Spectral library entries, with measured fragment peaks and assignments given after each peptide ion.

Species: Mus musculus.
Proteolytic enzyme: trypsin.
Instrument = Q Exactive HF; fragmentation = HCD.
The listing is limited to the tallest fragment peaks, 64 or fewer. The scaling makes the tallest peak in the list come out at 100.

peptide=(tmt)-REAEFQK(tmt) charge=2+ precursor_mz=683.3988
(110.072, 18)
(112.087, 4) (Imm-R-NH3)
(155.126, 5)
(158.136, 5)
(173.150, 7)
(175.119, 13)
(176.160, 7)
(186.153, 5)
(188.160, 6)
(207.692, 16)
(207.698, 9)
(223.155, 6)
(230.170, 100) (tag ion)
(248.180, 5)
(251.150, 5)
(290.146, 5)
(301.880, 11)
(301.891, 9)
(344.249, 27)
(369.244, 5)
(376.276, 31) (y1)
(386.271, 18) (b1)
(433.297, 38)
(498.287, 9) (b2-NH3)
(504.334, 10) (y2)
(504.768, 4)
(515.314, 6) (b2)
(546.381, 12)
(569.324, 6) (b3-NH3)
(597.326, 8)
(606.339, 5)
(648.404, 5)
(651.403, 19) (y3)
(653.380, 6)
(662.386, 10)
(665.429, 4)
(666.371, 5)
(670.372, 5)
(674.393, 7) (precursor-H2O^2+)
(674.884, 74) (precursor-NH3^2+)
(687.398, 4) (a4)
(698.366, 20) (b4-NH3)
(715.393, 16) (b4)
(780.444, 8) (y4)
(845.435, 6) (b5-NH3)
(851.481, 11) (y5)
(862.461, 9) (b5)
(948.496, 4)
(962.517, 12) (y6-H2O)
(973.492, 7) (b6-NH3)
(980.524, 15) (y6)
(990.519, 11) (b6)
(991.502, 9)
(1008.530, 36)
(1119.599, 7)
(1136.624, 11)
(1174.605, 4)
(1177.616, 4)
(1190.638, 13)
(1191.639, 26)
(1193.647, 27)
(1207.662, 27)
(1208.662, 77)
(1210.672, 62)
Estimated probability: 99%

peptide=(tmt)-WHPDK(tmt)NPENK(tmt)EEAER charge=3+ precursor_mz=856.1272
(107.293, 8)
(108.070, 7)
(108.827, 8)
(110.072, 66) (Imm-H)
(112.087, 10) (Imm-R-NH3)
(112.593, 8)
(114.337, 8)
(114.683, 7)
(142.436, 9)
(155.600, 8)
(158.092, 8) (y1-NH3)
(159.133, 8)
(163.858, 8)
(167.093, 11)
(173.150, 13)
(175.119, 40) (y1)
(183.926, 11)
(189.678, 9)
(208.264, 7)
(208.269, 72)
(222.352, 8)
(230.170, 100) (tag ion)
(248.180, 10)
(286.428, 8)
(288.203, 15)
(295.476, 8)
(301.882, 51)
(311.165, 9)
(350.436, 8)
(375.198, 10) (y3)
(376.960, 9)
(388.254, 30) (a1)
(394.949, 8)
(402.218, 23)
(409.252, 10)
(414.962, 10)
(416.249, 45) (b1)
(498.828, 8)
(504.241, 11) (y4)
(525.313, 17) (a2)
(531.770, 10)
(553.309, 47) (b2)
(587.298, 20)
(618.847, 13) (b6^2+)
(644.605, 8)
(646.297, 9)
(686.013, 10)
(765.389, 20) (b4)
(797.413, 10)
(850.447, 13) (precursor-NH3^3+)
(901.490, 31) (y11^2+)
(970.052, 11)
(1007.470, 12)
(1007.531, 35) (y13^2+)
(1018.880, 10)
(1134.029, 18)
(1168.389, 9)
(1186.552, 11)
(1196.601, 9)
(1204.618, 10)
(1205.120, 16)
(1206.123, 35)
(1330.676, 18) (y9)
(1377.344, 8)
Estimated probability: 99%